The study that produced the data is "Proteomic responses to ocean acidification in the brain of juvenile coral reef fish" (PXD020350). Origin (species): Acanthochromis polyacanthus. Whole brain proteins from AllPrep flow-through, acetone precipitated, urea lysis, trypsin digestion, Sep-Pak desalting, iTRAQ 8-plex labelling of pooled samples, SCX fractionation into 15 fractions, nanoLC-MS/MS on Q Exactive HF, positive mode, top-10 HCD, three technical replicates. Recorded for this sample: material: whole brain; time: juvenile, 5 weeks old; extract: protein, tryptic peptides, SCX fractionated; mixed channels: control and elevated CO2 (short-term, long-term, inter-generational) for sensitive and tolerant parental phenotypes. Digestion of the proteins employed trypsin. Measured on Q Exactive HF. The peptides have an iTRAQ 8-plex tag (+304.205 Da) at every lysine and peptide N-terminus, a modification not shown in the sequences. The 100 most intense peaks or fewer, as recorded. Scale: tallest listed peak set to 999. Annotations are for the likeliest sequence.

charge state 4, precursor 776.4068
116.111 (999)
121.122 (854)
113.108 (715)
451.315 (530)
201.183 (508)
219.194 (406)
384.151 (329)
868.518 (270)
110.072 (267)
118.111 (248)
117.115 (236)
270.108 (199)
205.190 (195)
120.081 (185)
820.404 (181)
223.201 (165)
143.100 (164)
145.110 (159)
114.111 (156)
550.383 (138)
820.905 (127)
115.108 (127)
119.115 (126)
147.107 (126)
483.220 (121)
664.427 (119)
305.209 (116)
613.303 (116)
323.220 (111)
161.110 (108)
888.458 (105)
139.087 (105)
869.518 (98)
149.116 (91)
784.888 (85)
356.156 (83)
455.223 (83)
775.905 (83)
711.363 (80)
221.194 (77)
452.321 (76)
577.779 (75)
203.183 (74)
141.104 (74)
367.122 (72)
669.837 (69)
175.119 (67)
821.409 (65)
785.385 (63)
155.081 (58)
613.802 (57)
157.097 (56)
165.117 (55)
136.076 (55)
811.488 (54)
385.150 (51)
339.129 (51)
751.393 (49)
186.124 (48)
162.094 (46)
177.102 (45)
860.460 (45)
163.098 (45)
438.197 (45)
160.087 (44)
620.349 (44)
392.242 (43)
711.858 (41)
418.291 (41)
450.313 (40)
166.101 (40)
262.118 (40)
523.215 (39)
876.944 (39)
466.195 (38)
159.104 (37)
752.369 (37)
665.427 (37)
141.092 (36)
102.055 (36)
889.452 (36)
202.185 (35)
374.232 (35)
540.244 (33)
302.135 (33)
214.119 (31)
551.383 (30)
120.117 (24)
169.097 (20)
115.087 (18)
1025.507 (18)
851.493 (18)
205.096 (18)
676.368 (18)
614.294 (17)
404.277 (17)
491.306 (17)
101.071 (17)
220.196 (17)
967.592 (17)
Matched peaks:
* 102.06 = immonium E
* 110.07 = immonium H
* 113.11 = reporter ion
* 114.11 = reporter ion
* 115.11 = reporter ion
* 116.11 = reporter ion
* 117.12 = reporter ion
* 118.11 = reporter ion
* 119.12 = reporter ion
* 120.12 = reporter ion
* 121.12 = reporter ion
* 270.11 = int PGD
* 302.14 = int TEA
* 305.21 = cleaved tag
* 384.15 = int PGDN
* 392.24 = b1
* 451.32 = y1
* 452.32 = y1 iso1
* 483.22 = int PGDNV
* 491.31 = b2
* 550.38 = y2
* 551.38 = y2 iso1
* 577.78 = b7(2+)
* 613.30 = b8(2+)
* 613.80 = b8(2+) iso1
* 620.35 = b3
* 664.43 = y3
* 665.43 = y3 iso1
* 669.84 = b9(2+)
* 711.36 = b10-H2O(2+)
* 711.86 = b10-H2O(2+) iso1
* 751.39 = b4
* 784.89 = b11(2+)
* 785.39 = b11(2+) iso1
* 811.49 = y4
* 820.40 = b12(2+)
* 820.91 = b12(2+) iso1
* 821.41 = b12(2+) iso2
* 851.49 = y5-NH3
* 860.46 = a5
* 868.52 = y5
* 869.52 = y5 iso1
* 876.94 = b13(2+)
* 888.46 = b5
* 967.59 = y6
* 1025.51 = b6
Match: SVEMHHEALTEALPGDNVGFNVK, 99%
Modified residues: only the fixed ones
Theoretical neutral mass: 3101.6065 Da
Intensity explained: 63%
Bond coverage: 18 of 22
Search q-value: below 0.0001
Measured neutral mass: 3101.598 Da